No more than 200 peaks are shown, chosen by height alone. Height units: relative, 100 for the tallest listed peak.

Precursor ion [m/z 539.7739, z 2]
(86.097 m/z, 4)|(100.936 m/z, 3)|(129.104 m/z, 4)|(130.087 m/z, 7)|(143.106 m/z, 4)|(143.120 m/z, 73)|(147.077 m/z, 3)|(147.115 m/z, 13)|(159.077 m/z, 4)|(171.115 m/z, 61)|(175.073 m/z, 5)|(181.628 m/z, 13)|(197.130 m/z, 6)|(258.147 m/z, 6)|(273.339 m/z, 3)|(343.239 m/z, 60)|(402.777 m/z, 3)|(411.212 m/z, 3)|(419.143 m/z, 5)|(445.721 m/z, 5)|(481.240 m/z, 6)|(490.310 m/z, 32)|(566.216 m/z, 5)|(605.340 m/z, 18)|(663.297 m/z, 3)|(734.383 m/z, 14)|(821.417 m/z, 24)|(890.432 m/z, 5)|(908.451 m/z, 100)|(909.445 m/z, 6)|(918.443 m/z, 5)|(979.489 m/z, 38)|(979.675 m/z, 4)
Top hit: VASSEDFPVK (near certain)
Chemical formula: C48H75N11O17
Calculated mass: 1077.5342 Da
Explained intensity: 89%
Observed mass: 1077.533 Da
Annotated peaks: y1-18 (129.10), y1-17 (130.09), a2 (143.12), internal-SS-28 (147.08), y1 (147.12), internal-AS (159.08), b2 (171.12), internal-SS (175.07), internal-PV (197.13), b3 (258.15), y3 (343.24), y7^2+ (411.21), y8-18^2+ (445.72), y9-18^2+ (481.24), y4 (490.31), y5 (605.34), y6 (734.38), y7 (821.42), y8-18 (890.43), y8 (908.45), y9 (979.49)

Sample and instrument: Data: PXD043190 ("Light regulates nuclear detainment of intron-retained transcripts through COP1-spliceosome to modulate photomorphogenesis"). The sample comes from Arabidopsis thaliana. Experimental condition: genotype: DCS2 overexpression (YFP tag); treatment: immunoprecipitation bait DCS2 (YFP tag). The enzyme used for digestion was trypsin. Instrument used: Orbitrap Fusion. Fragmentation used: HCD.